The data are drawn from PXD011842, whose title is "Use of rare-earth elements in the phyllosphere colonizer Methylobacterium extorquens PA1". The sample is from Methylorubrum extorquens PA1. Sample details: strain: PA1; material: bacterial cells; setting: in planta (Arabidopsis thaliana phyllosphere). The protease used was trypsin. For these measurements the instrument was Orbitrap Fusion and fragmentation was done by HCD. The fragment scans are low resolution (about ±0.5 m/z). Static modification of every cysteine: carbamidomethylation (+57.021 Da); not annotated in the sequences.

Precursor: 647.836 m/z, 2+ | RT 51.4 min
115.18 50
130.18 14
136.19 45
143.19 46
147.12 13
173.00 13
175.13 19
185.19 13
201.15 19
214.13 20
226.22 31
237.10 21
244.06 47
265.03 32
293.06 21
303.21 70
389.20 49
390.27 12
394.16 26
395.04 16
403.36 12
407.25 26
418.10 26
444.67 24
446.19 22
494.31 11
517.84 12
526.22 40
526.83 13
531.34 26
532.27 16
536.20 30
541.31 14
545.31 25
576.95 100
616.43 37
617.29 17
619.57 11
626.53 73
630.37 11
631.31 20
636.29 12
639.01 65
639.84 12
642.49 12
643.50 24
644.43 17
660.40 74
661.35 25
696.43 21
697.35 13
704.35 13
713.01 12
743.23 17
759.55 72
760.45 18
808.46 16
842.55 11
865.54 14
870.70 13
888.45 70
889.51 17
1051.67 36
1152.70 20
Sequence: [Carbamyl]-VTYEVEIDRK [fairly confident]
Modifications: carbamylation on the N-terminus
Matched intensity: 58%
Bonds covered: 8 of 9
Observed mass: 1293.657 Da
Residues whose order the peaks leave open: I7-D8
Identified fragments:
- 147.12: y1
- 303.21: y2
- 531.34: y4
- 660.40: y5
- 759.55: y6
- 888.45: y7
- 444.67: y7^2
- 1051.67: y8
- 526.22: y8^2
- 1152.70: y9
- 576.95: y9^2
- 143.19: b1
- 244.06: b2
- 407.25: b3
- 536.20: b4
- 226.22: b2-H2O
- 389.20: b3-H2O
- 115.18: a1
- 639.01: p-H2O^2
- 136.19: imm(Y)
- 390.27: b3-H2O+i
- 661.35: y5+i
- 760.45: y6+i
- 889.51: y7+i